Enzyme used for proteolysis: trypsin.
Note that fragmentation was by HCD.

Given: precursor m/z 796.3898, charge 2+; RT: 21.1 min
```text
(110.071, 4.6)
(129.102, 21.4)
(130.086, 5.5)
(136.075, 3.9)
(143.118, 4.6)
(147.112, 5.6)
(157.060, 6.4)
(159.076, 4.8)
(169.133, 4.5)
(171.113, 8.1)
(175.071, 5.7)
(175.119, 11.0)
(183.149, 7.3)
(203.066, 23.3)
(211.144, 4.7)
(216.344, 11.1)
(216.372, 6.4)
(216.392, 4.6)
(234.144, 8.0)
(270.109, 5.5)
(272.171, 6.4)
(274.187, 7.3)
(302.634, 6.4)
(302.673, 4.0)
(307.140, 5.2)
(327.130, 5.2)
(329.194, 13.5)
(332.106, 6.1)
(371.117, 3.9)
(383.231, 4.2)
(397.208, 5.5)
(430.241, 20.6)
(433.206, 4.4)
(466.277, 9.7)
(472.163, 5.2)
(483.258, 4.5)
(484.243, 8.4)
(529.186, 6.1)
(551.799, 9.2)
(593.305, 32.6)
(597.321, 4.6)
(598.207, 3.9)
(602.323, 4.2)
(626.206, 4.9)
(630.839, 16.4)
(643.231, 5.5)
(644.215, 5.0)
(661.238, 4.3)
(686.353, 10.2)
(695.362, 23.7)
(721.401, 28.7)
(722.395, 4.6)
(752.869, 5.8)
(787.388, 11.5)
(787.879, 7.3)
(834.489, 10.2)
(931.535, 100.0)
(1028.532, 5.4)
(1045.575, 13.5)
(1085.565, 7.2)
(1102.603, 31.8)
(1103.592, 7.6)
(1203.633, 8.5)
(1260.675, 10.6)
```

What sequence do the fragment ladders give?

Precursor at m/z 796.3898 and 2+, hence neutral mass 1590.765 Da.

y ions: C-terminus first, starting mass water plus a proton (19.018):
y1 175.119: +156.101 = R
y2 272.171: +97.052 = P
y3 329.194: +57.023 = G
y4 430.241: +101.047 = T
y5 593.305: +163.064 = Y
y6 721.401: +128.096 = K
y7 834.489: +113.088 = L/I
y8 931.535: +97.046 = P
y9 1045.575: +114.040 = N
y10 1102.603: +57.028 = G
y11 1203.633: +101.030 = T
Subtract the last y ion from the whole peptide (MH+): 388.14 = unidentified residues

b-ion ladder, read starting at the N-terminus, from a single proton (1.007):
b2 203.066: +202.059 = a gap (could be A + M, or D + S, in either order)
b3 332.106: +129.040 = E
b? 661.238: +329.132 = unidentified residues

Across the two ladders, b 332.106 to the complement of y 1203.633: 57.04 = G

What the steps support is [gap 202.059]EGTGNPLKYTGPR; they leave the rest open. Read L as L or I.

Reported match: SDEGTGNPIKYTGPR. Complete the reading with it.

202.059 Da is SD, whose residues add up to 202.059.
Total: 1590.764 Da calculated, 1590.765 Da from the precursor.

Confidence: 0.99
Fragment annotation: 136.075 is immonium Y, 159.076 is GT internal, 175.071 is a2, 175.119 is y1, 183.149 is PI-CO internal, 203.066 is b2, 211.144 is PI internal, 272.171 is y2, 329.194 is y3, 332.106 is b3, 371.117 is b4-H2O, 430.241 is y4, 466.277 is y8 2+, 472.163 is b5-H2O, 529.186 is b6-H2O, 551.799 is y10 2+, 593.305 is y5, 602.323 is y11 2+, 630.839 is y12 2+, 643.231 is b7-H2O, 644.215 is b7-NH3, 661.238 is b7, 686.353 is y13-H2O 2+, 695.362 is y13 2+, 721.401 is y6, 752.869 is y14 2+, 787.388 is precursor-H2O 2+, 787.879 is precursor-NH3 2+, 834.489 is y7, 931.535 is y8, 1045.575 is y9, 1085.565 is y10-NH3, 1102.603 is y10, 1203.633 is y11, 1260.675 is y12